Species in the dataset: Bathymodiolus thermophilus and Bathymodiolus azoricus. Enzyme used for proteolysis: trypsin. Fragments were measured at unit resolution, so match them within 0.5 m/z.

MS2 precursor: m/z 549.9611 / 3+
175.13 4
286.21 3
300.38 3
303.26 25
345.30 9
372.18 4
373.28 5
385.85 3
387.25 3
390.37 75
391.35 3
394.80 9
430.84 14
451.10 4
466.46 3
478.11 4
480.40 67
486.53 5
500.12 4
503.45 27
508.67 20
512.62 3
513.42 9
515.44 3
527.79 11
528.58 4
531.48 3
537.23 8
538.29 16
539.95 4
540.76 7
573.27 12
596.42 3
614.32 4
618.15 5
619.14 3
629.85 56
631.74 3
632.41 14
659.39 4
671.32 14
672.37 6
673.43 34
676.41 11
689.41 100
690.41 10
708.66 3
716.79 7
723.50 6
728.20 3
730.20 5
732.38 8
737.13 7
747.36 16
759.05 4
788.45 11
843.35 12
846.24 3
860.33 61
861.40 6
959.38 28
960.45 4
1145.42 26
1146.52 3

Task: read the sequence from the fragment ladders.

The precursor, m/z 549.9611 with charge state 3+, has neutral mass 1646.861 Da.

From a start of water plus a proton (19.018), the y ions read from the C-terminal end:
y1 175.13: +156.11 = R
y2 303.26: +128.13 = K/Q
y3 390.37: +87.11 = S
y4 503.45: +113.08 = L/I
y5 632.41: +128.96 = E
y6 689.41: +57.00 = G
y7 788.45: +99.04 = V
From the last y ion up to MH+: 859.42 = residues not identified by this step

We read the b series from the N-terminus, starting from a proton (1.007):
b? 300.38: +299.37 = possibly L/I + W
b? 513.42: +213.04 = possibly G + R, or N + V
b? 676.41: +162.99 = Y
b? 747.36: +70.95 = A
b? 860.33: +112.97 = L/I
b? 959.38: +99.05 = V
b? 1145.42: +186.04 = possibly W, or A + D, or E + G, or S + V

Putting the steps together: <299.37><213.04>YALVGELS(K/Q)R. This is not a full sequence. Leu and Ile weigh the same, so both are written L.

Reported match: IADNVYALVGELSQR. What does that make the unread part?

299.37: IAD, 299.148 by calculation
213.04: NV, 213.111 by calculation
Whole peptide: calculated 1646.863 Da, measured 1646.861.

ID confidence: 99%
Peak assignments: y1 175.13 | y2-NH3 286.21 | b3 300.38 | y2 303.26 | y6++ 345.30 | y3-H2O 372.18 | y3-NH3 373.28 | y3 390.37 | y3 isotope 391.35 | y7++ 394.80 | b8++ 430.84 | b9++ 480.40 | y4 503.45 | b10++ 508.67 | b5 513.42 | b11++ 573.27 | y5-H2O 614.32 | y11++ 618.15 | b12++ 629.85 | y5 632.41 | b6-NH3 659.39 | y6-H2O 671.32 | b13++ 673.43 | b6 676.41 | y6 689.41 | y6 isotope 690.41 | y13++ 732.38 | b7 747.36 | y7 788.45 | b8 860.33 | b8 isotope 861.40 | b9 959.38 | b9 isotope 960.45 | b11 1145.42 | b11 isotope 1146.52